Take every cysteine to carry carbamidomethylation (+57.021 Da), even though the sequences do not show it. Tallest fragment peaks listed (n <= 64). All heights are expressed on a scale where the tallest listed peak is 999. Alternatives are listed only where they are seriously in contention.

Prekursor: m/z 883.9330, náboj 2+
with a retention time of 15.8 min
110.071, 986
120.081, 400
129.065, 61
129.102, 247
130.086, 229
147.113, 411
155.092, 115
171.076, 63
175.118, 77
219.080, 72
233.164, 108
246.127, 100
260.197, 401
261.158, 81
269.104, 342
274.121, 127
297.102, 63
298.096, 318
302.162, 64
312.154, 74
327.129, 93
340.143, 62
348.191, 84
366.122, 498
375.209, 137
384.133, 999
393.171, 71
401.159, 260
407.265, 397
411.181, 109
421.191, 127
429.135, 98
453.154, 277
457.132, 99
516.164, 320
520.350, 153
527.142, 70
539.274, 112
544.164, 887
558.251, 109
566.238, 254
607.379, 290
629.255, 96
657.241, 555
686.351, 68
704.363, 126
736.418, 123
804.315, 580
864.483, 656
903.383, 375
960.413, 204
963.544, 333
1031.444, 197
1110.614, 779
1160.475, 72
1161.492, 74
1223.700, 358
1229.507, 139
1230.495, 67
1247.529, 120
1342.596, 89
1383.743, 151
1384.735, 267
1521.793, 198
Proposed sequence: DMHCIFVGAESLFLK (confidence 0.99)
Matched intensity: 83% | Observed mass: 1765.851 Da
Fragment ions:
110.071 immonium H
120.081 immonium F
129.065 int GA
129.102 y1-H2O
130.086 y1-NH3
147.113 y1
219.080 a2
233.164 int IF-CO
246.127 int CI-CO
260.197 y2
261.158 int IF
269.104 int MH
274.121 int CI
298.096 int HC
348.191 int SLF
366.122 b3-H2O
384.133 b3
407.265 y3
411.181 int HCI
421.191 int CIF
429.135 int MHC
516.164 a4
520.350 y4
544.164 b4
558.251 int HCIF
607.379 y5
629.255 a5
657.241 b5
736.418 y6
804.315 b6
864.483 y8
903.383 b7
960.413 b8
963.544 y9
1031.444 b9
1110.614 y10
1160.475 b10
1223.700 y11
1229.507 b11-H2O
1247.529 b11
1342.596 b12-H2O
1383.743 y12

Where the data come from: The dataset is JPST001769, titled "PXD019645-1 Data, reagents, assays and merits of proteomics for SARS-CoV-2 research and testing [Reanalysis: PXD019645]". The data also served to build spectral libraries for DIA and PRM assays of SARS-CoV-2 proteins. Cell line proteomes, likely fractionated for deep coverage and in part stable isotope labelled; LC-MS/MS on Orbitrap Fusion Lumos; reprocessed with MaxQuant. The sample was digested using trypsin. Acquisition was done on Orbitrap Fusion Lumos.